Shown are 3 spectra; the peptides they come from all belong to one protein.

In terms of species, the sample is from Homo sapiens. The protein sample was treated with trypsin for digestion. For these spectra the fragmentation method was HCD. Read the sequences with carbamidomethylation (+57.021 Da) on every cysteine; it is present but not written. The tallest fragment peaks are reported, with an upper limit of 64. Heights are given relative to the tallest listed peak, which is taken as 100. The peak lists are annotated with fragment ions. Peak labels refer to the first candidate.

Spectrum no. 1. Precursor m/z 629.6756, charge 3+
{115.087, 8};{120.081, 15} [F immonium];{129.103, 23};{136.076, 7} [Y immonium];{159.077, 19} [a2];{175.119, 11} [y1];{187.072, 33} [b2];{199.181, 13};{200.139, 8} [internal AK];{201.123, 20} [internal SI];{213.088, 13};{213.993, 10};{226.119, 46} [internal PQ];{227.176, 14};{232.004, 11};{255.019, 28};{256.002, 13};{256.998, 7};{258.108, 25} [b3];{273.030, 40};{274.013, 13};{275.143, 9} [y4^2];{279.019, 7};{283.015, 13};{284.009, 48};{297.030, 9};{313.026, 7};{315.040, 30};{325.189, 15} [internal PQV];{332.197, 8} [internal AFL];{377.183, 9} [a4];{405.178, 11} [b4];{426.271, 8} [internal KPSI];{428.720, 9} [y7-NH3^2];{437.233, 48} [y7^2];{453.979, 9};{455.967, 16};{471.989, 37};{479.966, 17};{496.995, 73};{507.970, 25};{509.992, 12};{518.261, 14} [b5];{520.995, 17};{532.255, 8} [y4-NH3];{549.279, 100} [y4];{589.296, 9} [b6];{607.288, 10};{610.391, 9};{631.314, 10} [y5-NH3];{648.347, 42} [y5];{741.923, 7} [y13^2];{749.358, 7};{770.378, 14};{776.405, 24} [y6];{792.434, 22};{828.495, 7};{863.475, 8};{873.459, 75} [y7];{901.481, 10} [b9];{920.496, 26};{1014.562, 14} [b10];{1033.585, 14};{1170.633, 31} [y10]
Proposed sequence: N(+0.98)AAFLAKPSIPQVPNYR
Probability correct: 0.99
Next best: n/a

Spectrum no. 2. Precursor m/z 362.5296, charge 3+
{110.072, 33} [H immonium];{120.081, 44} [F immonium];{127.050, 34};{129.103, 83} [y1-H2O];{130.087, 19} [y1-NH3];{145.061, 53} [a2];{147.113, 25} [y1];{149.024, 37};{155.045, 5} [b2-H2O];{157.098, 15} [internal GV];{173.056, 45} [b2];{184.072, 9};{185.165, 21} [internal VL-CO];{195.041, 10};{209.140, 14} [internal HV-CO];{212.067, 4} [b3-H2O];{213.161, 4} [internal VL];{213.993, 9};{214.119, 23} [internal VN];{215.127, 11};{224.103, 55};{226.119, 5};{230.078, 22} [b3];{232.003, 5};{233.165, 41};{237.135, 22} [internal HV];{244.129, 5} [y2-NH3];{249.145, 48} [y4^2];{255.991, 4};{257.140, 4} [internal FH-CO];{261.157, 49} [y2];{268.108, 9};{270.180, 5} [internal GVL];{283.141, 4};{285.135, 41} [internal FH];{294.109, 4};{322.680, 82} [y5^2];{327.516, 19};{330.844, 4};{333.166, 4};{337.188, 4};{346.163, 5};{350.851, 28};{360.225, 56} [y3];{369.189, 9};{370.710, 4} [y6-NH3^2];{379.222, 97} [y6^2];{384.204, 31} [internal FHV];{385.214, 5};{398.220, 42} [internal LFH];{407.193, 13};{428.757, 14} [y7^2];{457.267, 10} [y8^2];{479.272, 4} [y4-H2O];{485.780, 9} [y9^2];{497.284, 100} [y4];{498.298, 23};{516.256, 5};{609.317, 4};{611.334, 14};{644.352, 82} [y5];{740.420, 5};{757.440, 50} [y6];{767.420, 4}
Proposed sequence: DGGVLFHVNK
Probability correct: 0.99
Next best: n/a

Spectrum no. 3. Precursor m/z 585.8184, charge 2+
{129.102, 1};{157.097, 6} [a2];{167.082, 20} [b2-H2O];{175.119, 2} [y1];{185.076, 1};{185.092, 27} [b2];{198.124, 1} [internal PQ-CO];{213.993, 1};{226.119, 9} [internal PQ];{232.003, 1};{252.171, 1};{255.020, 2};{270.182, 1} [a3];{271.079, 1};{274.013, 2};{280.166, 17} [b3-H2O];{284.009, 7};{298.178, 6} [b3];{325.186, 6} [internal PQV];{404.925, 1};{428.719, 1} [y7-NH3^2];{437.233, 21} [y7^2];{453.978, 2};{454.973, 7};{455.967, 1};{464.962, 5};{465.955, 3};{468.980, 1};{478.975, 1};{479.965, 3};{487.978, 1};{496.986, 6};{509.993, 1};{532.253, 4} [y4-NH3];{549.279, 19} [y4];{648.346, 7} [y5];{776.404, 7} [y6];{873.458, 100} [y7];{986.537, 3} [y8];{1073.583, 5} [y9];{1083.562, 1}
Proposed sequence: PSIPQVPNYR
Probability correct: 0.99
Next best: n/a

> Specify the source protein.
Tubulinyl-Tyr carboxypeptidase 2 (VASH2, Q86V25).

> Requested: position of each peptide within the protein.
DGGVLFHVNK (44-53), NAAFLAKPSIPQVPNYR (86-102), PSIPQVPNYR (93-102).

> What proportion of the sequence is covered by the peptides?
They cover 8% of the protein, 27 of its 355 residues.